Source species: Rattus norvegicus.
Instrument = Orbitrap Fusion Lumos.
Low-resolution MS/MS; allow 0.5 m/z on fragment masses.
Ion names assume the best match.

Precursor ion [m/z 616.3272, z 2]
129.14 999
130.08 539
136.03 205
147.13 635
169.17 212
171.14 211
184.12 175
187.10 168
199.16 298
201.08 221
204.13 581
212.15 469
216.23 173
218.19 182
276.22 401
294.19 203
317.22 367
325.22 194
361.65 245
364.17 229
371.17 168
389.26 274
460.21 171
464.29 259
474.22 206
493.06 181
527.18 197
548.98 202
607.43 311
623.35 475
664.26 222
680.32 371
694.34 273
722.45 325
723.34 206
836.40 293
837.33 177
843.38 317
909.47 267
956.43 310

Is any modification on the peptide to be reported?
Modified: yes (oxidation on M1).

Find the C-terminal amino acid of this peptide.
Lysine, i.e. K.

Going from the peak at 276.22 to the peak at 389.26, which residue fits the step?
The residue matching the gap of 113.04 is leucine or isoleucine (L/I), residue mass 113.08.

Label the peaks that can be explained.
y1 147.13
y2 204.13
y3 317.22
y4 464.29
y6 680.32
y7 843.38
y8 956.43
b2 276.22
b3 389.26
y1-H2O 129.14
y2-NH3 187.10
b3-H2O 371.17
p-H2O^2 607.43
Imm-Y 136.03

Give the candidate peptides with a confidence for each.
M[+15.9949]KLYSEFLGK
Confidence in the match: confident, 99%
Lower-ranked matches: none found

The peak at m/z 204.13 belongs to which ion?
The signal at m/z 204.13 is annotated y2: the last 2 residues (GK), charge 1+.

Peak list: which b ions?
b2 and b3.